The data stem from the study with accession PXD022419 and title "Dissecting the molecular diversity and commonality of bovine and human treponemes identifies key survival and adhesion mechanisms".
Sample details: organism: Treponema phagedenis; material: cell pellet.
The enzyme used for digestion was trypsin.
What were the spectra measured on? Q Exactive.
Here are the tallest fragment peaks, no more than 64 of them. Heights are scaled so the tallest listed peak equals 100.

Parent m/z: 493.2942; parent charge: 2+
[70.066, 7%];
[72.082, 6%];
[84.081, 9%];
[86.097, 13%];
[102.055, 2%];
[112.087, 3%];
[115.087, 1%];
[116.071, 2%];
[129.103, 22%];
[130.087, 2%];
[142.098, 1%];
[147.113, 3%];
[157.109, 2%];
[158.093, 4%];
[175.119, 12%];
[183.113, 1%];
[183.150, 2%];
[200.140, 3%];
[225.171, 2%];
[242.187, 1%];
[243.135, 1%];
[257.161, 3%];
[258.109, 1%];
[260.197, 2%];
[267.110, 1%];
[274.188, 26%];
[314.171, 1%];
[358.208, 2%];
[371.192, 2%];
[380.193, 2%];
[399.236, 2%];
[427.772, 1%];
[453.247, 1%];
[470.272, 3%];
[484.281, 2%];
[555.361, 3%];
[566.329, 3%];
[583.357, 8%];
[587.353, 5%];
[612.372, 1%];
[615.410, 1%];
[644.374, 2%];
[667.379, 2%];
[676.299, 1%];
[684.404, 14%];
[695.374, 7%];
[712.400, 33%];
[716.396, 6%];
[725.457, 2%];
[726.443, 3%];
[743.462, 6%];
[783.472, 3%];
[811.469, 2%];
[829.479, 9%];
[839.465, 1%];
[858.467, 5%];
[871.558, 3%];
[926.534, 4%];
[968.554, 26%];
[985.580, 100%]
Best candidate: RLEALEVR (high)
PTMs: none
Elemental formula: C42H76N14O13
Precursor error: +2.2 ppm
Intensity explained: 68%
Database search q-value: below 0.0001
Protein: Flagellar protein FlbB (FUT82_14760, A0A0B7GTV2)
Residues: 71-78
Observed mass: 984.574 Da
Stretches of unproven order: none
Marked peaks:
[70.066, 7%] = ?;
[72.082, 6%] = Imm-V;
[84.081, 9%] = ?;
[86.097, 13%] = Imm-L/I;
[102.055, 2%] = Imm-E;
[112.087, 3%] = Imm-R-NH3;
[115.087, 1%] = ?;
[116.071, 2%] = ?;
[129.103, 22%] = ?;
[130.087, 2%] = ?;
[142.098, 1%] = ?;
[147.113, 3%] = ?;
[157.109, 2%] = y1-H2O;
[158.093, 4%] = y1-NH3;
[175.119, 12%] = y1;
[183.113, 1%] = ?;
[183.150, 2%] = ?;
[200.140, 3%] = ?;
[225.171, 2%] = ?;
[242.187, 1%] = ?;
[243.135, 1%] = ?;
[257.161, 3%] = y2-NH3;
[258.109, 1%] = ?;
[260.197, 2%] = ?;
[267.110, 1%] = ?;
[274.188, 26%] = y2;
[314.171, 1%] = LEA internal;
[358.208, 2%] = ?;
[371.192, 2%] = ?;
[380.193, 2%] = ?;
[399.236, 2%] = b3;
[427.772, 1%] = ?;
[453.247, 1%] = b4-NH3;
[470.272, 3%] = b4;
[484.281, 2%] = ?;
[555.361, 3%] = a5;
[566.329, 3%] = b5-NH3;
[583.357, 8%] = b5;
[587.353, 5%] = y5;
[612.372, 1%] = ?;
[615.410, 1%] = ?;
[644.374, 2%] = ?;
[667.379, 2%] = ?;
[676.299, 1%] = ?;
[684.404, 14%] = a6;
[695.374, 7%] = b6-NH3;
[712.400, 33%] = b6;
[716.396, 6%] = y6;
[725.457, 2%] = ?;
[726.443, 3%] = ?;
[743.462, 6%] = ?;
[783.472, 3%] = a7;
[811.469, 2%] = b7;
[829.479, 9%] = y7;
[839.465, 1%] = ?;
[858.467, 5%] = ?;
[871.558, 3%] = ?;
[926.534, 4%] = ?;
[968.554, 26%] = ?;
[985.580, 100%] = precursor
Likely interfering peptide: IKQELILK, 2+, precursor 492.83. Ions: y1 147.113, b2 242.187, y2 260.197, b5 612.372, y5 615.410, b6 725.457, y6 743.462, y7 871.558